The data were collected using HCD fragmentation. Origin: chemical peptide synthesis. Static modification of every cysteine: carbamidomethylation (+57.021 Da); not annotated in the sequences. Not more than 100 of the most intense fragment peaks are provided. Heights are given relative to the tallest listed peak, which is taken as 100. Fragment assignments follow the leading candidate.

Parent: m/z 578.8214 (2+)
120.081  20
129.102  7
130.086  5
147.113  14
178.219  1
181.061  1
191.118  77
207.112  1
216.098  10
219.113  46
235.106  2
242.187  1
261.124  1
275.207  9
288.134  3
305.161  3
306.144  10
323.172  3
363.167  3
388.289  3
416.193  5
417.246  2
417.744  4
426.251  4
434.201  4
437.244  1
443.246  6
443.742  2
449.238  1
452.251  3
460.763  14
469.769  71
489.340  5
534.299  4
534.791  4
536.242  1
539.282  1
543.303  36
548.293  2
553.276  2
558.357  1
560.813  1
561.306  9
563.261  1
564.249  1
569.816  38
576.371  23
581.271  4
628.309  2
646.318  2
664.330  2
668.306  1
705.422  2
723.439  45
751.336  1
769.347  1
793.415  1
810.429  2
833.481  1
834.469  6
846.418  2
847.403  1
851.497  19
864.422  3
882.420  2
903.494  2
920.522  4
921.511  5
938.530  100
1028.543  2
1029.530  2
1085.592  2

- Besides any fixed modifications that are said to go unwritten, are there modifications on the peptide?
  No reportable modification.

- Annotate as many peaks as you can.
    147.113 y1
  275.207 y2
  388.289 y3
  489.340 y4
  576.371 y5
  723.439 y6
  851.497 y7
  426.251 y7^2
  938.530 y8
  469.769 y8^2
  1085.592 y9
  543.303 y9^2
  219.113 b2
  306.144 b3
  434.201 b4
  581.271 b5
  668.306 b6
  769.347 b7
  129.102 y1-H2O
  130.086 y1-NH3
  558.357 y5-H2O
  705.422 y6-H2O
  833.481 y7-H2O
  834.469 y7-NH3
  417.246 y7-H2O^2
  417.744 y7-NH3^2
  920.522 y8-H2O
  921.511 y8-NH3
  460.763 y8-H2O^2
  534.299 y9-H2O^2
  534.791 y9-NH3^2
  288.134 b3-H2O
  416.193 b4-H2O
  563.261 b5-H2O
  564.249 b5-NH3
  751.336 b7-H2O
  864.422 b8-H2O
  191.118 a2
  553.276 a5
  569.816 parent-H2O^2
  207.112 int(FS-CO)
  216.098 int(SQ)
  235.106 int(FS)
  242.187 int(LK)
  363.167 int(FSQ)
  449.238 int(FSTL)
  120.081 F immonium

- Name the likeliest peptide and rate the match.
    AFSQFSTLKK - 99%